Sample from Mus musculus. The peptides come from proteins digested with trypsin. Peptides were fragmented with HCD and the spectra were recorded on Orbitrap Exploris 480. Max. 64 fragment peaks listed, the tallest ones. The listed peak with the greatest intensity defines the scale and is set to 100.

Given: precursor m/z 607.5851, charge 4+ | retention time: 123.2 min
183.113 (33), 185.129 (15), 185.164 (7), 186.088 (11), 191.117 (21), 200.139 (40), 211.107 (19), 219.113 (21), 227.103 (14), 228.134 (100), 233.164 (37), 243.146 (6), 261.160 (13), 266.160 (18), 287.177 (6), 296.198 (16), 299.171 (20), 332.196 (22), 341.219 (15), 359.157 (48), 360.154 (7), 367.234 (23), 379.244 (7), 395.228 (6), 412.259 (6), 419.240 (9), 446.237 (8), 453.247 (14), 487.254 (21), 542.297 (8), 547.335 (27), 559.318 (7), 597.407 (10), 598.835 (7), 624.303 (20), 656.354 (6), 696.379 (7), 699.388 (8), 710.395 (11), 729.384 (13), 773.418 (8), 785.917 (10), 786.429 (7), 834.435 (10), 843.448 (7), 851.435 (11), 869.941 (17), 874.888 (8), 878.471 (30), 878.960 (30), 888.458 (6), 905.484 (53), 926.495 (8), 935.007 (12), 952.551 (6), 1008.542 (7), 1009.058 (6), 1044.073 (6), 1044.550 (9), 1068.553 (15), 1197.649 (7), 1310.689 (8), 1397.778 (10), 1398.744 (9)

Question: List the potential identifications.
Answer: LNLAFIANLFNKYPALHKPEN (0.99)

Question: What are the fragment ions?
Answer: 185.129: int. LA, 186.088: int. AN, 191.117: int. AF-CO, 200.139: a2, 211.107: b2-NH3, 219.113: int. AF, 227.103: int. PE, 228.134: b2, 233.164: int. FI-CO, 243.146: int. NK, 261.160: int. FI, 266.160: int. HK, 299.171: int. NLA, 332.196: int. LAF, 341.219: b3, 359.157: y3, 379.244: int. LHK, 395.228: b4-NH3, 412.259: b4, 419.240: int. PALH, 453.247: y8²⁺, 487.254: y4, 542.297: b5-NH3, 547.335: int. PALHK, 559.318: b5, 598.835: y10²⁺, 624.303: y5, 696.379: y18³⁺, 729.384: y12²⁺, 785.917: y13²⁺, 834.435: y14-NH3²⁺, 869.941: y15-NH3²⁺, 878.471: y15²⁺, 888.458: y8-NH3, 905.484: y8, 926.495: y16-NH3²⁺, 935.007: y16²⁺, 952.551: b9-H2O, 1008.542: y17²⁺, 1044.073: y18²⁺, 1068.553: y9, 1310.689: y11

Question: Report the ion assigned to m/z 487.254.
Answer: For m/z 487.254, the assignment is y4: the last 4 residues (KPEN), charge 1+.